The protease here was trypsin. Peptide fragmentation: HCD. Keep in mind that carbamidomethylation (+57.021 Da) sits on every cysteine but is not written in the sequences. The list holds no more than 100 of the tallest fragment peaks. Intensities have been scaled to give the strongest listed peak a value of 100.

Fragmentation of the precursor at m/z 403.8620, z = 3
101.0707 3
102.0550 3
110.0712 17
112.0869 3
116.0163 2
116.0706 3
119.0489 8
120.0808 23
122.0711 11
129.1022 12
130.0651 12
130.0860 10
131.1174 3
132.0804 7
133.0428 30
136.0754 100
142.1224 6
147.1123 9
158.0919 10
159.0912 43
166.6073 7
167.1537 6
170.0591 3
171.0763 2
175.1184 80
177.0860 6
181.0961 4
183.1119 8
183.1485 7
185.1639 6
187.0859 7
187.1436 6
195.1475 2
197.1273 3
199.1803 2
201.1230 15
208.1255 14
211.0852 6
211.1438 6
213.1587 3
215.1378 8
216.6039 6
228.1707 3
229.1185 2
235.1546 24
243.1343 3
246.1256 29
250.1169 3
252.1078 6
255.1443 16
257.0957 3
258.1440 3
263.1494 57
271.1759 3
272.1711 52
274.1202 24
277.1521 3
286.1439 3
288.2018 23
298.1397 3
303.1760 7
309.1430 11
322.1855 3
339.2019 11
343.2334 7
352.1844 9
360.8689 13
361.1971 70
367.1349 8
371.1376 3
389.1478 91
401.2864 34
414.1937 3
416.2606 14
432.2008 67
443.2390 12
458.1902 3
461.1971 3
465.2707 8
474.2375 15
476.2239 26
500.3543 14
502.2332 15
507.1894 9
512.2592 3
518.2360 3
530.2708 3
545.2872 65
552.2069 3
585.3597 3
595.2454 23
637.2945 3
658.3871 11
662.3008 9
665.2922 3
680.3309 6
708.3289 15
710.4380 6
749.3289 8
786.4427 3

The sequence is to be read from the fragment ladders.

The precursor ion at m/z 403.8620 carries charge 3+, so its neutral mass is 1208.564 Da.

y series read C-terminus first; origin at water plus a proton (19.018):
y1 175.1184: +156.1006 = R
y2 272.1711: +97.0527 = P
y3 432.2008: +160.0297 = C(+57.02)
y4 545.2872: +113.0864 = L/I
The gap from the last y ion to the whole peptide (MH+) is 664.28, which corresponds to a gap, not read here

b-ion ladder, read starting at the N-terminus, from a single proton (1.007):
b2 274.1202: +273.1129 = a gap that fits C(+57.02) + L/I, or S + W (order open)
b3 389.1478: +115.0276 = D
b4 502.2332: +113.0854 = L/I
b5 665.2922: +163.0590 = Y

So far the sequence reads [273.1129]DLYLCPR, with masses in place of the unread parts. Mass does not tell L from I, so L stands for either.

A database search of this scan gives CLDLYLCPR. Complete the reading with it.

C(cam)L accounts for the 273.1129 gap (calc. 273.115).
Its calculated mass is 1208.568 Da, and the precursor gives 1208.564.

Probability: 0.99
Interpreted peaks: 175.1184 [y1], 272.1711 [y2], 432.2008 [y3], 216.6039 [y3++], 545.2872 [y4], 274.1202 [b2], 389.1478 [b3], 502.2332 [b4], 665.2922 [b5], 158.0919 [y1-NH3], 255.1443 [y2-NH3], 414.1937 [y3-H2O], 371.1376 [b3-H2O], 133.0428 [a1], 246.1256 [a2], 474.2375 [a4], 201.1230 [int(LD-CO)], 229.1185 [int(LD)], 277.1521 [int(LY)], 112.0869 [Imm-R-NH3], 136.0754 [Imm-Y]